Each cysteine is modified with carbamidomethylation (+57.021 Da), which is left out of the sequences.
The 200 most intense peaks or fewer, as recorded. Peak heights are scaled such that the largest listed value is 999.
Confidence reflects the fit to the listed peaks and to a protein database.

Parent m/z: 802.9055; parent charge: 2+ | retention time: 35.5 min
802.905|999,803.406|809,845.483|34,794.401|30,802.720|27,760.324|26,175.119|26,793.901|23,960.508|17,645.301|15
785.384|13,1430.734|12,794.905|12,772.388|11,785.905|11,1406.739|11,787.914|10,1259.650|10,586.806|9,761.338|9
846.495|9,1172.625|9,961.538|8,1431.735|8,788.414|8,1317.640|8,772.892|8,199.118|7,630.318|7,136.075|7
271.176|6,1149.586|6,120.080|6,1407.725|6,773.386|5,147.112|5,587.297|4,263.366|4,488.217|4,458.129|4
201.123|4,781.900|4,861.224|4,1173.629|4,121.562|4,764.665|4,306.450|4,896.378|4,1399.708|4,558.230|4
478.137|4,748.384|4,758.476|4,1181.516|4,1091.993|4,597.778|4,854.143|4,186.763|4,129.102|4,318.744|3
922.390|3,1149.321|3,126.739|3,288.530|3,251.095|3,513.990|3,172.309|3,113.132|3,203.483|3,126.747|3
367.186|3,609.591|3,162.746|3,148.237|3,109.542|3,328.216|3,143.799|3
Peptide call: (ac)-RFSPDDSAGASALLR
How sure: 99%
Modified residues: acetylation on the N-terminus
Explained intensity: 86%
Protein match: Thyroglobulin (TG, P01266)
Location: 1009-1023
Measured neutral mass: 1603.796 Da
Identified fragments: immonium F 120.080, y1+ 175.119, b1+ 199.118, y2-NH3+ 271.176, b9++ 488.217, y12++ 586.806, y13++ 630.318, b5+ 645.301, b6+ 760.324, parent-H2O++ 793.901, parent-NH3++ 794.401, parent-NH3++ iso1 794.905, parent++ 802.905, parent++ iso1 803.406, y9+ 845.483, y10+ 960.508

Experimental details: The sample material stems from Homo sapiens. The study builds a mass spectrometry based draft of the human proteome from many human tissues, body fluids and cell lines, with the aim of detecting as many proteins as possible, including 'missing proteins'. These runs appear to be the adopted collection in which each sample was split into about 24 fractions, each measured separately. Digestion of the proteins employed trypsin. Fragmentation | HCD.